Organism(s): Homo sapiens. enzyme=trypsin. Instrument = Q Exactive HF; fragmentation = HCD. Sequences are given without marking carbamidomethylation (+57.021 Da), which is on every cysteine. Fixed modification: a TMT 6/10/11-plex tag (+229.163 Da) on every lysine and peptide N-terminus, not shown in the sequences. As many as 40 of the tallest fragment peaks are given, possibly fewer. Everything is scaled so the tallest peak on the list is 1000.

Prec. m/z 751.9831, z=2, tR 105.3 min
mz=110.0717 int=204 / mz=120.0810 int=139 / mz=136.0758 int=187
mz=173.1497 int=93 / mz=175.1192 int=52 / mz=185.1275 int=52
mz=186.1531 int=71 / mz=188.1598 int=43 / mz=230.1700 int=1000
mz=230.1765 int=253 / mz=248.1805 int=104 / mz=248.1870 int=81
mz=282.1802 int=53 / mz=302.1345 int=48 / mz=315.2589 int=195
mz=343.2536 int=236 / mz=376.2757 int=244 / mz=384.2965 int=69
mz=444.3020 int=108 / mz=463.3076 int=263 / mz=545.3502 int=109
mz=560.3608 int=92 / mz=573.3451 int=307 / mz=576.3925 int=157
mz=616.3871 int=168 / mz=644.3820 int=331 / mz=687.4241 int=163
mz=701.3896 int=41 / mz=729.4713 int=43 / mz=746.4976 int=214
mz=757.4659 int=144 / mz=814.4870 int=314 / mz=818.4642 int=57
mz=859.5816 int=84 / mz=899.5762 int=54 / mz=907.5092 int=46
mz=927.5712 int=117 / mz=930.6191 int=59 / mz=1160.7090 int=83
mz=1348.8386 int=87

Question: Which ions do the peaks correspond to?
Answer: 185.1275 (AI internal); 230.1700 (tag ion); 302.1345 (TEA internal); 315.2589 (a1); 343.2536 (b1); 376.2757 (y1); 444.3020 (b2); 463.3076 (y2); 545.3502 (a3); 573.3451 (b3); 576.3925 (y3); 616.3871 (a4); 644.3820 (b4); 729.4713 (y5-NH3); 746.4976 (y5); 757.4659 (b5); 814.4870 (b6); 859.5816 (y6); 899.5762 (a7); 927.5712 (b7); 930.6191 (y7); 1160.7090 (y9)

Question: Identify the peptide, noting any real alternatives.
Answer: ITEAIGIISK
Confidence: very strong
Other possibilities: n/a

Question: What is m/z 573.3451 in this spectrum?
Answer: The ion at m/z 573.3451 is b3, corresponding to the first 3 residues (ITE), charge 1+.

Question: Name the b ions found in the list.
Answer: b1, b2, b3, b4, b5, b6 and b7.

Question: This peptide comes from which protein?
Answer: Condensin complex subunit 1 (NCAPD2, Q15021), residues 634 to 643.